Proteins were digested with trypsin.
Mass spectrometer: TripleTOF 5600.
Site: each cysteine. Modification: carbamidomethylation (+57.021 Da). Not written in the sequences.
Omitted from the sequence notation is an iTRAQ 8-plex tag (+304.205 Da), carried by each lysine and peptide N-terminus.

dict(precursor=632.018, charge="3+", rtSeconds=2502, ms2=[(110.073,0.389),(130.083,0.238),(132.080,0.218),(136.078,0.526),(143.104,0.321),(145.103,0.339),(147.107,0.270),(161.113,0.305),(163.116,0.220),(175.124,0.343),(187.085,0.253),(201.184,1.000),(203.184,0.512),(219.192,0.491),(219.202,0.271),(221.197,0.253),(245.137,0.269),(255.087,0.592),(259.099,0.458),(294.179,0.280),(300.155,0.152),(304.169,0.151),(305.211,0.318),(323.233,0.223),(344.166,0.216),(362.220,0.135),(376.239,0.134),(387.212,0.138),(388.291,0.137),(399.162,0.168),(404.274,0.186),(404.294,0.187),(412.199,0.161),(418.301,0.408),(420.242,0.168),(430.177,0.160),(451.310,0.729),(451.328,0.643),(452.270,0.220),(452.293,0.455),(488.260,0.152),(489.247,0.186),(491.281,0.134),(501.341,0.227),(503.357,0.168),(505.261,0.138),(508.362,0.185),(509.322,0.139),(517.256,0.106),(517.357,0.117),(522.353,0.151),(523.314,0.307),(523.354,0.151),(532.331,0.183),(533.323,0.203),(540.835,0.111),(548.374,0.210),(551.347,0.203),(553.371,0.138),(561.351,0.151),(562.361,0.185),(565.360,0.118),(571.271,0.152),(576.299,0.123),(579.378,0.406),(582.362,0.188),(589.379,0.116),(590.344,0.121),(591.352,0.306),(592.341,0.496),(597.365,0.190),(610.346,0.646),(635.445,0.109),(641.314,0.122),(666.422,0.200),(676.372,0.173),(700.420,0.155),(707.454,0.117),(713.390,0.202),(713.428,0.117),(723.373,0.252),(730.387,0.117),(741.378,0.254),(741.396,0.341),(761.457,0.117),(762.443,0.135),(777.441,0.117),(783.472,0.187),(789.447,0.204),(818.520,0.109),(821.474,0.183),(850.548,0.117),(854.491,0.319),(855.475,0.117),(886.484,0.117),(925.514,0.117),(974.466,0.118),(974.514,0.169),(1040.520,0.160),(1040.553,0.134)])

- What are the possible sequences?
  FASMIADAGFQK, 99%

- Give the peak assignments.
  - cleaved tag, 305.211
- y1, 451.310
- b2, 523.314
- y2-NH3, 562.361
- y2, 579.378
- a3, 582.362
- b3-H2O, 592.341
- b3, 610.346
- b4-H2O, 723.373
- b4, 741.396
- y4, 783.472
- b5, 854.491
- b6, 925.514
- b7, 1040.553

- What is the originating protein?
  2-methoxy-6-polyprenyl-1,4-benzoquinol methylase, mitochondrial (COQ5, A0A444XBV1), residues 259 to 270 (shared; other genes: 1).

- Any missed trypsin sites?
  It has none.